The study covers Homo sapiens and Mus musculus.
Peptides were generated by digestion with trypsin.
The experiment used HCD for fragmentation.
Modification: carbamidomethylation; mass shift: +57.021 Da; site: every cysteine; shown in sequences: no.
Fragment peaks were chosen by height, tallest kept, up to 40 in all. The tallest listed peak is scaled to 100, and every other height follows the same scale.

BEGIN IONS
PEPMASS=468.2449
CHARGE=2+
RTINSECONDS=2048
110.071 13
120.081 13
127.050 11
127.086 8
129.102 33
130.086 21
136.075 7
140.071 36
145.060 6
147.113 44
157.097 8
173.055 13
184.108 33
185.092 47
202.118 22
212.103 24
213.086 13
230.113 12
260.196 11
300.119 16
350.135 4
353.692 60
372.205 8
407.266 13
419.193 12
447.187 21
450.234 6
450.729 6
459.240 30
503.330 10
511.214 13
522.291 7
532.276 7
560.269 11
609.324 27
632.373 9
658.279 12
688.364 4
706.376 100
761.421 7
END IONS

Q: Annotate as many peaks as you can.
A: 120.081 [imm. F] | 129.102 [y1-H2O] | 130.086 [y1-NH3] | 147.113 [y1] | 157.097 [int. PS-CO] | 185.092 [int. PS] | 202.118 [a2] | 212.103 [b2-H2O] | 213.086 [b2-NH3] | 230.113 [b2] | 260.196 [y2] | 300.119 [int. PSD] | 350.135 [int. SDF] | 353.692 [y6++] | 407.266 [y3] | 447.187 [int. PSDF] | 459.240 [prec-H2O++] | 511.214 [b5-H2O] | 522.291 [y4] | 560.269 [int. PSDFL] | 609.324 [y5] | 658.279 [b6-H2O] | 688.364 [y6-H2O] | 706.376 [y6]

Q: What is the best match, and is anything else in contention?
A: QTPSDFLK (prob. 0.99)

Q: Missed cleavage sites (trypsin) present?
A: The peptide contains none.